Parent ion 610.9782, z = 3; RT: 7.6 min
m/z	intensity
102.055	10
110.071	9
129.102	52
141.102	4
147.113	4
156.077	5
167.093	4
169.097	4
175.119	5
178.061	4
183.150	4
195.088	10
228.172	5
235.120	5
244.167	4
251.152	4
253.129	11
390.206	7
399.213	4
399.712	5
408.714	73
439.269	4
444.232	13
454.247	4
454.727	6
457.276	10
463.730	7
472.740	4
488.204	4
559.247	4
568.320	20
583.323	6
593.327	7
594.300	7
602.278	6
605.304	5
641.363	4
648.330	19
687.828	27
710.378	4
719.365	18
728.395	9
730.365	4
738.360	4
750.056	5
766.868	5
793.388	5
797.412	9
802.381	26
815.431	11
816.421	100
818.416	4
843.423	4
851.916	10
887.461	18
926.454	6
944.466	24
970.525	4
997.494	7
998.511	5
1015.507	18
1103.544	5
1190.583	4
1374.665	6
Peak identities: 147.113 -> y1 +K, 648.330 -> y5, 719.365 -> y6 +A, 816.421 -> y7 +P, 408.714 -> y7++, 887.461 -> y8 +A, 444.232 -> y8++, 1103.544 -> y10 +SE, 1190.583 -> y11 +S, 1374.665 -> y13 +PS, 687.828 -> y13++, 738.360 -> y14++ +T, 766.868 -> y15++ +G, 802.381 -> y16++ +A, 851.916 -> y17++ +V, 228.172 -> b2 +KV, 457.276 -> b5 +AGT, 641.363 -> b7 +PS, 728.395 -> b8 +S, 815.431 -> b9 +S, 944.466 -> b10 +E, 472.740 -> b10++, 1015.507 -> b11 +A, 129.102 -> y1-H2O, 399.712 -> y7-H2O++, 793.388 -> y16-H2O++, 141.102 -> b3-H2O++, 439.269 -> b5-H2O, 710.378 -> b8-H2O, 797.412 -> b9-H2O, 399.213 -> b9-H2O++, 926.454 -> b10-H2O, 463.730 -> b10-H2O++, 997.494 -> b11-H2O, 605.304 -> precursor-NH3+++, 169.097 -> internal-AP, 102.055 -> Imm-E
Possible identities: {"KVAGTPSSSEAPASEREK": 0.99}
Elemental formula: C75H127N23O30; Organism: Akkermansia muciniphila; Order not shown by the fragments: P6-S7, S14-E17

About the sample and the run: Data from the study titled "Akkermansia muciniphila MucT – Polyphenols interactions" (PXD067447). Source species: Akkermansia muciniphila ATCC BAA-835. Sample conditions: strain: MucT (ATCC BAA-835); material: cells; medium: basal medium; treatment: vehicle control; time: 21 h. Digestion enzyme: trypsin. How were the spectra acquired? On Orbitrap Exploris 480, using HCD.